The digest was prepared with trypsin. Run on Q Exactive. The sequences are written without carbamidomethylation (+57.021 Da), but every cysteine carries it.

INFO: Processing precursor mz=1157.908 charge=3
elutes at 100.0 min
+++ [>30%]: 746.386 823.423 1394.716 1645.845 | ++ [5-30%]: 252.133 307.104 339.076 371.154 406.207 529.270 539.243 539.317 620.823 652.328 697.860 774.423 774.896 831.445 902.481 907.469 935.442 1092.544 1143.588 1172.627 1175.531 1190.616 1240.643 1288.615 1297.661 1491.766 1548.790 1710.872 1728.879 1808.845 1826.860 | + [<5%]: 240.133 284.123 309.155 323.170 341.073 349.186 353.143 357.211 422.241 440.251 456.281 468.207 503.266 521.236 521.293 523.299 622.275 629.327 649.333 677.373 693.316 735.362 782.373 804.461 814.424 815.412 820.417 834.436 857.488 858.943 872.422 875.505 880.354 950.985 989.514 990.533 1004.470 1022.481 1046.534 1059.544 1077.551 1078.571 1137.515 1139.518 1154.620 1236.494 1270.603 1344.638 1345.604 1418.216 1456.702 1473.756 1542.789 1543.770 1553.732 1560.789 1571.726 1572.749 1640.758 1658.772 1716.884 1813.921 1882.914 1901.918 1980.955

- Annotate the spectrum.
  * 523.30 = y5
* 677.37 = y7
* 774.42 = y8
* 831.45 = y9
* 902.48 = y10
* 989.51 = y11
* 1046.53 = y12
* 1143.59 = y13
* 1240.64 = y14
* 620.82 = y14++
* 1297.66 = y15
* 649.33 = y15++
* 1394.72 = y16
* 697.86 = y16++
* 1491.77 = y17
* 746.39 = y17++
* 1548.79 = y18
* 774.90 = y18++
* 1645.85 = y19
* 823.42 = y19++
* 1716.88 = y20
* 858.94 = y20++
* 1813.92 = y21
* 907.47 = y21++
* 950.99 = y22++
* 1092.54 = y25++
* 1418.22 = y32++
* 357.21 = b3
* 456.28 = b4
* 1175.53 = b11
* 1288.62 = b12
* 1456.70 = b14
* 1571.73 = b15
* 1658.77 = b16
* 1826.86 = b18
* 814.42 = y9-NH3
* 240.13 = b2-H2O
* 539.32 = b5-H3PO4
* 804.46 = b8-H3PO4
* 875.51 = b9-H3PO4
* 1077.55 = b11-H3PO4
* 1270.60 = b12-H2O
* 1473.76 = b15-H3PO4
* 1553.73 = b15-H2O
* 1560.79 = b16-H3PO4
* 1640.76 = b16-H2O
* 1728.88 = b18-H3PO4
* 1808.85 = b18-H2O
* 252.13 = int. PGP
* 284.12 = int. PAD
* 309.16 = int. GPPG
* 323.17 = int. PAPG
* 349.19 = int. PGPP
* 371.15 = int. PADS
* 406.21 = int. PGPPG
* 468.21 = int. PADSP
* 539.24 = int. PPAASD

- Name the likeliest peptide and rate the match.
  EKVVT[Phospho]PPAASDIPADSPAPGPPGPPGSAGPPGPPGPR
Assignment confidence: 0.95
Alternatives: none close